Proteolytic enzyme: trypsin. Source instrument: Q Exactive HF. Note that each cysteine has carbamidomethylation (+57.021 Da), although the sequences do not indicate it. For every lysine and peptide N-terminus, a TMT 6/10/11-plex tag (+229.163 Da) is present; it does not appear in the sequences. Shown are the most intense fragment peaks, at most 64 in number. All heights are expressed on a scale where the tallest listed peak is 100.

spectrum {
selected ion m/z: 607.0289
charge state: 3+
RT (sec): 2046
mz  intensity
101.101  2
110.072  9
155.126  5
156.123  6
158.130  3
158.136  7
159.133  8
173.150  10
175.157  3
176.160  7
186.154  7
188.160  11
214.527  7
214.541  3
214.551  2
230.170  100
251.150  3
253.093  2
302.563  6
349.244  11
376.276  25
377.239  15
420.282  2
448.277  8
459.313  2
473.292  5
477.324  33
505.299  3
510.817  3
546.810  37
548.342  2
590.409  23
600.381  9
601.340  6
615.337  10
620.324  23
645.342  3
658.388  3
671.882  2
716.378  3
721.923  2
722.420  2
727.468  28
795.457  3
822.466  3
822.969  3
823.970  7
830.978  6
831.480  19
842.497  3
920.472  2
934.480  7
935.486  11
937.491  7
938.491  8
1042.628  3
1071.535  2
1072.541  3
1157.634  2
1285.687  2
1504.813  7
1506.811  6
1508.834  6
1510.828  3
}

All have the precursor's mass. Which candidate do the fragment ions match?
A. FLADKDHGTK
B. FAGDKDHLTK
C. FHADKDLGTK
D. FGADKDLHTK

B fits best.

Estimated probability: 99%
Marked peaks: 110.072 = immonium H | 230.170 = tag ion | 251.150 = internal-HL | 253.093 = internal-DH | 349.244 = a1 | 376.276 = y1 | 377.239 = b1 | 420.282 = a2 | 448.277 = b2 | 459.313 = y2-H2O | 473.292 = internal-DK | 477.324 = y2 | 505.299 = b3 | 546.810 = b6++ | 590.409 = y3 | 600.381 = y6++ | 615.337 = b7++ | 620.324 = b4 | 645.342 = internal-GDKD | 671.882 = b8++ | 721.923 = y9++ | 722.420 = y9++ isotope | 727.468 = y4 | 842.497 = y5